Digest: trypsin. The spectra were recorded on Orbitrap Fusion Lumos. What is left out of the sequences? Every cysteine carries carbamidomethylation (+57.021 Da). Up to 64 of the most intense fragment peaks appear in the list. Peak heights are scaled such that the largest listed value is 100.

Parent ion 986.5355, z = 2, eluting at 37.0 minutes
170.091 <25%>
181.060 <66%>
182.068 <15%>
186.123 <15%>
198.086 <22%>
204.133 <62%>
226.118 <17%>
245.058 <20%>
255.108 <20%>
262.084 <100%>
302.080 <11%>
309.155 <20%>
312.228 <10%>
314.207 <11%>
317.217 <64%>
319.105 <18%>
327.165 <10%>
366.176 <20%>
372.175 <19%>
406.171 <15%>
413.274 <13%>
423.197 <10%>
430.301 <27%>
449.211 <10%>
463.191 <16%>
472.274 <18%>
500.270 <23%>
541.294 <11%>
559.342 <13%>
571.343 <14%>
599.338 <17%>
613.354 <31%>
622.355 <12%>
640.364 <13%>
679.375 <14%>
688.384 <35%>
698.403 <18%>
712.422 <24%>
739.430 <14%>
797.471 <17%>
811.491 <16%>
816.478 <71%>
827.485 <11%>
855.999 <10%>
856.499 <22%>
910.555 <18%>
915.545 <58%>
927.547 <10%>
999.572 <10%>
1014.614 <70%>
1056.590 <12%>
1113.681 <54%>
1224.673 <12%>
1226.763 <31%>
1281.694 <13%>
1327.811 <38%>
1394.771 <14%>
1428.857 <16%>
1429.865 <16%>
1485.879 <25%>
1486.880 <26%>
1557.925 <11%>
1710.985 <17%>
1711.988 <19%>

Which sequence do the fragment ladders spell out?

Converting the precursor at m/z 986.5355 (2+) to neutral mass gives 1971.056 Da.

Start at 19.018 (water plus a proton) and follow the y series from the C-terminus:
y2 204.133: +185.115 = a gap, perhaps G + K
y3 317.217: +113.084 = L/I
y4 430.301: +113.084 = L/I
y5 559.342: +129.041 = E
y6 688.384: +129.042 = E
y7 816.478: +128.094 = K
y8 915.545: +99.067 = V
y9 1014.614: +99.069 = V
y10 1113.681: +99.067 = V
y11 1226.763: +113.082 = L/I
y12 1327.811: +101.048 = T
y13 1428.857: +101.046 = T
y14 1485.879: +57.022 = G
y 1710.985: +225.106 = a gap, perhaps P + Q
Taking the last y ion from MH+ leaves 261.08 = a gap, perhaps C(+57.02) + T, or M(+15.99) + N

The b series goes from the N-terminus, and its starting value is a proton (1.007):
b2 262.084: +261.077 = a gap, perhaps C(+57.02) + T, or M(+15.99) + N
b3 319.105: +57.021 = G

The complement of y 1485.879 lies 168.09 from b 319.105: a gap, perhaps A + P

What the steps support is [261.077 Da]G[168.09 Da]GTTLVVVKEELL[185.115 Da]; they leave the rest open. L is written for L/I.

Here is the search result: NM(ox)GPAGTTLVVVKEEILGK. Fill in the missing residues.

261.077 Da is NM(ox), whose residues add up to 261.078.
168.09 Da is PA, whose residues add up to 168.090.
185.115 Da is GK, whose residues add up to 185.116.
Its calculated mass is 1971.071 Da, and the precursor gives 1971.056.

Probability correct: 99%
Ions assigned: y2 204.133, y3 317.217, y4 430.301, y5 559.342, y6 688.384, y7 816.478, y8 915.545, y9 1014.614, y10 1113.681, y11 1226.763, y12 1327.811, y13 1428.857, y14 1485.879, y16++ 827.485, y17 1710.985, y17++ 855.999, b2 262.084, b3 319.105, y2-H2O 186.123, y4-NH3 413.274, b2-CH4SO 198.086, b2-NH3 245.058, b3-CH4SO 255.108, b3-NH3 302.080, b5-CH4SO 423.197, internal-GPA 226.118, internal-LVV 312.228, internal-TLV 314.207, internal-PAGT 327.165, internal-EEI 372.175, internal-KEEI 500.270, internal-PAGTTL 541.294, y13 iso1 1429.865, y14 iso1 1486.880, y17 iso1 1711.988